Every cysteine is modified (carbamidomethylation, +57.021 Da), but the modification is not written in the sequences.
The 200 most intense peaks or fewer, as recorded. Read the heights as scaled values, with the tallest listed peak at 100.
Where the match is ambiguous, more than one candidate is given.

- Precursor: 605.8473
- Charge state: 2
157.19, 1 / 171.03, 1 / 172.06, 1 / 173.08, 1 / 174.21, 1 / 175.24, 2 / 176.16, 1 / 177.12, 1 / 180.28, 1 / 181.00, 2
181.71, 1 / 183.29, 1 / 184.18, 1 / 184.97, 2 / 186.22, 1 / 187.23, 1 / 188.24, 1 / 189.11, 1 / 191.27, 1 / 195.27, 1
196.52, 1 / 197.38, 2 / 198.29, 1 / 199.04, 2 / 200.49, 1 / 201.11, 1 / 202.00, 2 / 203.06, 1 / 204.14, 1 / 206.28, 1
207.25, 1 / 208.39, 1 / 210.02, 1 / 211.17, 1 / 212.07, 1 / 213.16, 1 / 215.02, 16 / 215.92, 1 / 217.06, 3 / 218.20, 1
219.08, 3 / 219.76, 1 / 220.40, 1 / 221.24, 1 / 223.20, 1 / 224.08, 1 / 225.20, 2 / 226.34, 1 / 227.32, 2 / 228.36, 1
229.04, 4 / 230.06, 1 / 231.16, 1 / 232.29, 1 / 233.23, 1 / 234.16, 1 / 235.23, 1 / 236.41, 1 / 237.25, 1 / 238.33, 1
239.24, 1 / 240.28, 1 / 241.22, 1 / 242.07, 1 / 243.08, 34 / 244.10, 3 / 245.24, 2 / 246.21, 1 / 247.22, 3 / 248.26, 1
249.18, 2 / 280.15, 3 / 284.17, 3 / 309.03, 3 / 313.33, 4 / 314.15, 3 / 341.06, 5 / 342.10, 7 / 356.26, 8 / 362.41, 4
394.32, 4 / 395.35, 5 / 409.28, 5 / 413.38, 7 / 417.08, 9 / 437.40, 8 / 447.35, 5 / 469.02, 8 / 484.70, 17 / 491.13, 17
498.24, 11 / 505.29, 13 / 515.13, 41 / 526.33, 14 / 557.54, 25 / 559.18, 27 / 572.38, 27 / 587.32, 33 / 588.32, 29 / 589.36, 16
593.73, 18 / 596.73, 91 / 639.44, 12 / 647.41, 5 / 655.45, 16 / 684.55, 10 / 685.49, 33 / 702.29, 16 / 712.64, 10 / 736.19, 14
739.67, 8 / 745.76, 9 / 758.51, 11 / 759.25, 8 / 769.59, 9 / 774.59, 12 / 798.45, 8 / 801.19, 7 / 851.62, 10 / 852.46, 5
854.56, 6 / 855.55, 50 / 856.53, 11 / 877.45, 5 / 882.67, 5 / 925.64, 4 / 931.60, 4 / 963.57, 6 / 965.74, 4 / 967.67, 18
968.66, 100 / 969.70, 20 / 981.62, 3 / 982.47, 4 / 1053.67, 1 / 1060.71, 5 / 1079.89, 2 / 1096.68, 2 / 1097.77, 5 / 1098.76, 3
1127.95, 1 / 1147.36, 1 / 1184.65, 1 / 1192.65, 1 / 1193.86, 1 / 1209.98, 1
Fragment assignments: 225.20 (b2-H2O) | 243.08 (b2) | 280.15 (y2) | 356.26 (b3) | 395.35 (b4-H2O) | 409.28 (y3) | 413.38 (b4) | 526.33 (b5) | 572.38 (y4) | 596.73 (precursor-H2O++) | 639.44 (b6) | 685.49 (y5) | 798.45 (y6) | 855.55 (y7) | 856.53 (y7 iso1) | 931.60 (b8) | 968.66 (y8) | 969.70 (y8 iso1) | 1060.71 (b9) | 1097.77 (y9) | 1098.76 (y9 iso1)
Proposed peptide: IELGLLYEEK(+4.03) (very high)
Molecular formula: C56H87[2H]4N11O18 | Error: +0.5 ppm | Share of listed intensity explained: 43% | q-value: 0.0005 | Source protein: Myotubularin-related protein 5 (SBF1, O95248) | Position in protein: 1533-1542 | Order not fixed by the main ion series: none

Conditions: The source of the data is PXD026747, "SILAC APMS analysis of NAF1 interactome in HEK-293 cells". The sample was sourced from Homo sapiens. Conditions of this sample: strain: Flp-In T-REx 293; material: cells; time: 3 h induction. Proteins were proteolysed with trypsin. The peptides were measured on LTQ Orbitrap Elite. Fragments were measured at unit resolution, so match them within 0.5 m/z.